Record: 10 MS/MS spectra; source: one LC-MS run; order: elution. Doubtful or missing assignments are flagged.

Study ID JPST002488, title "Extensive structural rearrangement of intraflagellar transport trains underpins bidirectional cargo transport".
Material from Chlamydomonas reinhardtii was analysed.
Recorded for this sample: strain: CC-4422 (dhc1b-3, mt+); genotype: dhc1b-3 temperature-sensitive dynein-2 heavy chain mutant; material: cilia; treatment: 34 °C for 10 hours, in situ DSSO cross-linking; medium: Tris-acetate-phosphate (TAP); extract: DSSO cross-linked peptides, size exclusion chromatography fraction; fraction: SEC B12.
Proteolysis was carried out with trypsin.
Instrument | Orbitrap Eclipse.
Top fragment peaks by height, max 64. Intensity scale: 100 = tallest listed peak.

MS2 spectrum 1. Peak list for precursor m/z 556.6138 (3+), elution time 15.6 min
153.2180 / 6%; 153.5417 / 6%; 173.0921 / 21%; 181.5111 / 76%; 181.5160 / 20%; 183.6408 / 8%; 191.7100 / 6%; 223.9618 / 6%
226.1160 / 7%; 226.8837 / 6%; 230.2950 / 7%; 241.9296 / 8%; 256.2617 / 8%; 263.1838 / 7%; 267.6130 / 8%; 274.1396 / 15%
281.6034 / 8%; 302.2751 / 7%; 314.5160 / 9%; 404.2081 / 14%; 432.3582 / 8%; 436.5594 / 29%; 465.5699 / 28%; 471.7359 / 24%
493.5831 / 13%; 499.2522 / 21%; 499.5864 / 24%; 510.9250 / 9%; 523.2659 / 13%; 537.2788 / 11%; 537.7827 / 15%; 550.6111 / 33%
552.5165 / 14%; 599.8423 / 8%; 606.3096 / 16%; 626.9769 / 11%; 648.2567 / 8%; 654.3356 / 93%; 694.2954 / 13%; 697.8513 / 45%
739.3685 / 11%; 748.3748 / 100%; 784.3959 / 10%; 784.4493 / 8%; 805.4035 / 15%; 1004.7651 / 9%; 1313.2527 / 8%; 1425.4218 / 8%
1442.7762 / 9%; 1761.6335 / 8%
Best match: TATSPHAMRPATSPSR (prob. 0.90)
Theoretical neutral mass: 1666.8209 Da; Explained intensity: 48%; Bonds covered: 4 of 15; Stretches of unproven order: T1-A2, P5-H6, A7-R16
Fragment assignments: 537.28 (y10^2), 654.34 (y12^2), 697.85 (y13^2), 465.57 (y13^3), 748.37 (y14^2), 499.25 (y14^3), 173.09 (b2), 274.14 (b3), 739.37 (y14-H2O^2), 550.61 (precursor-H2O^3), 499.59 (y14^3+i), 537.78 (y10^2+i)

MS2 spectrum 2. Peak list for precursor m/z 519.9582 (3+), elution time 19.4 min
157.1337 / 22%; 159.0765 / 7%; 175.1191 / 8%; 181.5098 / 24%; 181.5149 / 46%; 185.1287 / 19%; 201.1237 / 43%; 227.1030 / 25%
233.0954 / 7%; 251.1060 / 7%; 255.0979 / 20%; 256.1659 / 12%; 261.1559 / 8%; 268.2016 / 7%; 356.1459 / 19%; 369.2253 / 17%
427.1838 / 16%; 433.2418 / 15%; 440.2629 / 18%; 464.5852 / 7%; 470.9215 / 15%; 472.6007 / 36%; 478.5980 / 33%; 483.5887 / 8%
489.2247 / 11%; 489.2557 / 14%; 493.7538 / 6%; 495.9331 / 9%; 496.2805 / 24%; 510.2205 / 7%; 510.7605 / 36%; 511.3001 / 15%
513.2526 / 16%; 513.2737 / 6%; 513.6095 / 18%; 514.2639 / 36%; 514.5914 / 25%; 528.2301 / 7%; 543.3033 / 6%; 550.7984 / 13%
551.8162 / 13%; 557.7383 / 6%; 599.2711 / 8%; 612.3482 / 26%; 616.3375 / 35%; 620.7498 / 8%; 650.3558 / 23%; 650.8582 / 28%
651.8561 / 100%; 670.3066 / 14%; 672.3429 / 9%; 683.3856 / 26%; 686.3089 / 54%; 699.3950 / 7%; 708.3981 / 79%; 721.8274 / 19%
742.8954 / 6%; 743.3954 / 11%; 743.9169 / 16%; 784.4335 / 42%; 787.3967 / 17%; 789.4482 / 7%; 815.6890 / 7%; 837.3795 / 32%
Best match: AALAEANKKLDTANK (prob. 0.98)
Theoretical neutral mass: 1556.8522 Da; Explained intensity: 28%; Bonds covered: 8 of 14; Stretches of unproven order: A6-K8, K9-D11, T12-A13, N14-K15
Fragment assignments: 261.16 (y2), 433.24 (y4), 789.45 (y7), 551.82 (y10^2), 616.34 (y11^2), 651.86 (y12^2), 708.40 (y13^2), 472.60 (y13^3), 743.92 (y14^2), 496.28 (y14^3), 256.17 (b3), 543.30 (y10-NH3^2), 699.40 (y13-H2O^2)

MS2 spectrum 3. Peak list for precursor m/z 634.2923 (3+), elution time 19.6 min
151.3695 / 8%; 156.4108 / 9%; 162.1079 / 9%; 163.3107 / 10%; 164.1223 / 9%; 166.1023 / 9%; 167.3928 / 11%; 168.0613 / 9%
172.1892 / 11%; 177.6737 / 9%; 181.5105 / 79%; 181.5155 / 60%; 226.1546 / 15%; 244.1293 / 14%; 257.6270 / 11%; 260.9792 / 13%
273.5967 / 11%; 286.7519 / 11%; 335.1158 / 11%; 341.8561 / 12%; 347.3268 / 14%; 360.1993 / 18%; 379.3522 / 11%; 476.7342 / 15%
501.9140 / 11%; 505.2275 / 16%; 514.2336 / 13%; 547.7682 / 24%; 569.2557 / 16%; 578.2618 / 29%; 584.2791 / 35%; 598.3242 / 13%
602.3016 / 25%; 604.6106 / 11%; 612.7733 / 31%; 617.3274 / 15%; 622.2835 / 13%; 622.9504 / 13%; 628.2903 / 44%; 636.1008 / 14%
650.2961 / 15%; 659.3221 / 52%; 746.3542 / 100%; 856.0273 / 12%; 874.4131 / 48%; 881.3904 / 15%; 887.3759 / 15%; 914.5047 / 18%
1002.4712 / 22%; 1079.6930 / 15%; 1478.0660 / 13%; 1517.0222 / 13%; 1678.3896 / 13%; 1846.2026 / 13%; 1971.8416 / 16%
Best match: no peptide assigned

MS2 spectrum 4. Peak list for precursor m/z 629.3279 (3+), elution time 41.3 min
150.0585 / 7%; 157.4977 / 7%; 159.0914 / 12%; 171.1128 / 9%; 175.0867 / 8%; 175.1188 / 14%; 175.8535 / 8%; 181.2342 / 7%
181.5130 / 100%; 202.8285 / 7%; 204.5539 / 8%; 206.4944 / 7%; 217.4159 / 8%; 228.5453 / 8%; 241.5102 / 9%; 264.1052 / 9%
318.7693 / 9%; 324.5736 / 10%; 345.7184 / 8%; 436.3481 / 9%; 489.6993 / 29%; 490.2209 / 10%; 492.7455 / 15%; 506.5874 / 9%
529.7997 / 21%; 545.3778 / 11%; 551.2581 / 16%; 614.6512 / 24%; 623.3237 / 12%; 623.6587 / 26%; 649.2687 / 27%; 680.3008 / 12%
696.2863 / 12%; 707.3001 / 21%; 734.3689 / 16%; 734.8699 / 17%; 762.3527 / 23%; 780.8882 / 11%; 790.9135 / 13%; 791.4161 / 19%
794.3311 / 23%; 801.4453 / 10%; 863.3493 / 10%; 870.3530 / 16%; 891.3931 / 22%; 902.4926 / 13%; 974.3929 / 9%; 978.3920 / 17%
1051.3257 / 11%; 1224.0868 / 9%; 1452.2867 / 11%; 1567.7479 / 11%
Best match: VARGEDAERTPVWLMR (prob. 0.90)
Theoretical neutral mass: 1884.9629 Da; Explained intensity: 26%; Bonds covered: 7 of 15; Stretches of unproven order: V1-A2, R3-E8, P11-W13
Fragment assignments: 175.12 (y1), 801.45 (y6), 902.49 (y7), 529.80 (y8^2), 171.11 (b2), 492.75 (b9^2), 734.37 (b13^2), 790.91 (b14^2), 623.32 (precursor-H2O^3), 623.66 (precursor-NH3^3), 159.09 (Imm-W), 734.87 (b13^2+i), 791.42 (b14^2+i)

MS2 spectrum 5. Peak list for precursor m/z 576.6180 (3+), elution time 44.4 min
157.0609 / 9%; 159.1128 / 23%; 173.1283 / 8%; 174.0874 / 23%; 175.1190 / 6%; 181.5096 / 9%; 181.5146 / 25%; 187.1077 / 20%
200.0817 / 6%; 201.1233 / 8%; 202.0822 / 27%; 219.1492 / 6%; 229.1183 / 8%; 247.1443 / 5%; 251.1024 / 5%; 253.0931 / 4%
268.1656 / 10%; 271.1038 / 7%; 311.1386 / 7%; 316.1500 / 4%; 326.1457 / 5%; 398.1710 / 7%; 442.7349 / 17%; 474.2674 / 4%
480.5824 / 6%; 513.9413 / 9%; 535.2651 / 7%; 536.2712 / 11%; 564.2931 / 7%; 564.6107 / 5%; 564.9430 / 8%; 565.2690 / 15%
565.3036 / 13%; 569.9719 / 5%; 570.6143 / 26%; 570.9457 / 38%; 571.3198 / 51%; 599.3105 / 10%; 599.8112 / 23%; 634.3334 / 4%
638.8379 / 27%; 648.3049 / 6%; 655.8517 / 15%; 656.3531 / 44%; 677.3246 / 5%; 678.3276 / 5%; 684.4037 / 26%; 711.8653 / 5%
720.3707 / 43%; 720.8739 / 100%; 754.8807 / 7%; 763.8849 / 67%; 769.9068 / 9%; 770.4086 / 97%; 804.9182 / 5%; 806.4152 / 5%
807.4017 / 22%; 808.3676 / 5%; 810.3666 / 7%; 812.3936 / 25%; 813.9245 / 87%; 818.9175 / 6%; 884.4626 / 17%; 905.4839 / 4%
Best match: no confident match

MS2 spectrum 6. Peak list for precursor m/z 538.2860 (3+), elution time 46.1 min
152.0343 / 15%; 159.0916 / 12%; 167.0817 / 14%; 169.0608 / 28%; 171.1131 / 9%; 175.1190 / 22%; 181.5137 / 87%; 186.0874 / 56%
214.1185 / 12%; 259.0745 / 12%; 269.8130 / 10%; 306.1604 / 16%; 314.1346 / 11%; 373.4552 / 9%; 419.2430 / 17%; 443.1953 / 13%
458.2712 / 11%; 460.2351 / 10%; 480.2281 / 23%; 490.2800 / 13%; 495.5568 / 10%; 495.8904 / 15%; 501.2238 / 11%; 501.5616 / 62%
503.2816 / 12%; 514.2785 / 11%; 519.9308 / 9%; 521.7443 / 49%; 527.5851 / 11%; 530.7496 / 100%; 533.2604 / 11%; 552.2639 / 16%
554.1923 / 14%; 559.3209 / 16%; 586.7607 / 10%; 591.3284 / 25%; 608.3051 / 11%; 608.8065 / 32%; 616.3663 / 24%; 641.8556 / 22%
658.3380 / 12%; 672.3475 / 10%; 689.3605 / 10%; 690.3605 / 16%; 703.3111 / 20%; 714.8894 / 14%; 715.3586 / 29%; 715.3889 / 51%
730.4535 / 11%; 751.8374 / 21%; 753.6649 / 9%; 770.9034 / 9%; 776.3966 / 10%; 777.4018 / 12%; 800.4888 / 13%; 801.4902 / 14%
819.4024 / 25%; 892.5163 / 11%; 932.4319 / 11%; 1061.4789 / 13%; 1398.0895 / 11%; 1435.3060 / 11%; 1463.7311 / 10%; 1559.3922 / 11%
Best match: unassigned

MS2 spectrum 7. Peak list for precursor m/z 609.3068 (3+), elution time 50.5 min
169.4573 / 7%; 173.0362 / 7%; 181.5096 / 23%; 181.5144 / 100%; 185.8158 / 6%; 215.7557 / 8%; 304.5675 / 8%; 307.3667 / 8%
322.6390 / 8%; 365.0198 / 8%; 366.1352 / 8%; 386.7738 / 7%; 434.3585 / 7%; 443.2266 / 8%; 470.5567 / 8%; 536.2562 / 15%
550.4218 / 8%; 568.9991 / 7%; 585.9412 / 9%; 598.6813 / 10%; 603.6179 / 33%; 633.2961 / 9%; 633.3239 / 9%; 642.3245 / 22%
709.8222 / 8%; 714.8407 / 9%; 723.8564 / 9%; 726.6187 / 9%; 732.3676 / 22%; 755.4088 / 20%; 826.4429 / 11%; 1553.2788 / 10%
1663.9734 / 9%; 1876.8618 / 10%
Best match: DKERELNDAIQGYFK (prob. 0.90)
Theoretical neutral mass: 1824.9006 Da; Explained intensity: 16%; Bonds covered: 4 of 14; Stretches of unproven order: D1-N7, Q11-K15
Fragment assignments: 642.32 (y5), 755.41 (y6), 826.44 (y7), 443.23 (b7^2), 536.26 (b9^2)

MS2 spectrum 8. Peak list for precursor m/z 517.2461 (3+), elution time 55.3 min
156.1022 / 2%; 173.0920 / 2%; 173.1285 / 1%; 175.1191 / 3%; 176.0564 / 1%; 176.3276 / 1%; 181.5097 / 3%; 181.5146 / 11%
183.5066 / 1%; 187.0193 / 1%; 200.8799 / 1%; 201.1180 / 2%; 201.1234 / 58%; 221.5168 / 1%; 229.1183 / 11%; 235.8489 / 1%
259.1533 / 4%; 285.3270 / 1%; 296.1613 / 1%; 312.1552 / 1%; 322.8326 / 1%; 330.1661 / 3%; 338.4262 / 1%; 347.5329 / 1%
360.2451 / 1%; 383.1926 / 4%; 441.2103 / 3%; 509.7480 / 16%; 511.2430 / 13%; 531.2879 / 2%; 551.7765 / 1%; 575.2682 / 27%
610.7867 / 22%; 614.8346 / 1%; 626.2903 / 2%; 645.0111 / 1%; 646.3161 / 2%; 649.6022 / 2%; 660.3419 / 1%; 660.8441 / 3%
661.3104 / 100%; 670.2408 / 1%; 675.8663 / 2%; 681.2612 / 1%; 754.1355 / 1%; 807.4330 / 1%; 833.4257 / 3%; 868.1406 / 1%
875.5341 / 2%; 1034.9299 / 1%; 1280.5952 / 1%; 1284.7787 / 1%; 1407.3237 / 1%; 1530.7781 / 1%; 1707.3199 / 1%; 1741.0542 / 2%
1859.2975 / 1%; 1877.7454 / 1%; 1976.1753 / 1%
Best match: unidentified

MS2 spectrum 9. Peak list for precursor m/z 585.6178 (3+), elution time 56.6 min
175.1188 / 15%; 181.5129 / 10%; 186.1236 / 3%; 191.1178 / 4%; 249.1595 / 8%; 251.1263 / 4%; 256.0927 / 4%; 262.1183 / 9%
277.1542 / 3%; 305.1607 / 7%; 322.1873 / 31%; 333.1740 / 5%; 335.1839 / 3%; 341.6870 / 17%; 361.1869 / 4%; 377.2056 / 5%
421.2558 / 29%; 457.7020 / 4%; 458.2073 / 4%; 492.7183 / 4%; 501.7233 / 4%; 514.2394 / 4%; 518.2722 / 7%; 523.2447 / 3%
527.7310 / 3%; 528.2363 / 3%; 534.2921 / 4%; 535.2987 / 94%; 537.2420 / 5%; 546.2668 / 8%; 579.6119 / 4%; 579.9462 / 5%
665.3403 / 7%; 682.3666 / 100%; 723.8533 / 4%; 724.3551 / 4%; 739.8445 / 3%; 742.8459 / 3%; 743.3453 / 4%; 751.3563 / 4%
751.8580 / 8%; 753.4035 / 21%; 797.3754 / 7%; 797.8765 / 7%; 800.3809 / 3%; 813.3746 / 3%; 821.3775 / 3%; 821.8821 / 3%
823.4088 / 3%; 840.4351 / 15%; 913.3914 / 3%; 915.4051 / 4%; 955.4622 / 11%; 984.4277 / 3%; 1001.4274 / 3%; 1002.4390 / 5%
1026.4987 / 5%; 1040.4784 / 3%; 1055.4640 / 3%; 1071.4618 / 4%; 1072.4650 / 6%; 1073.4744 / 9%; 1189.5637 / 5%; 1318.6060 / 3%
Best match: no peptide assigned

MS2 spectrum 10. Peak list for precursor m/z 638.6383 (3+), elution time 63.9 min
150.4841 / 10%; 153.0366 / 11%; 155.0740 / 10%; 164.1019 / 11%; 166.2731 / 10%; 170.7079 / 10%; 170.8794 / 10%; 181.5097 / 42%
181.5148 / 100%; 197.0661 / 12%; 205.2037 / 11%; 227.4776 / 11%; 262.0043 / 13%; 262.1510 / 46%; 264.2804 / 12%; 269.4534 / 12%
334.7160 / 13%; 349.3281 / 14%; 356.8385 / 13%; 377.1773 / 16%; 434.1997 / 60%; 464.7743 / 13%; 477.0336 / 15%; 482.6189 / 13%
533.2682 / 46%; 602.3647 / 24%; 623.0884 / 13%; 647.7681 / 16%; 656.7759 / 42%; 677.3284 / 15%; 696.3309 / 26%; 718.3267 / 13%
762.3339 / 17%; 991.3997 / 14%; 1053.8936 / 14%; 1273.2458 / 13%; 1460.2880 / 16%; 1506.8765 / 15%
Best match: unidentified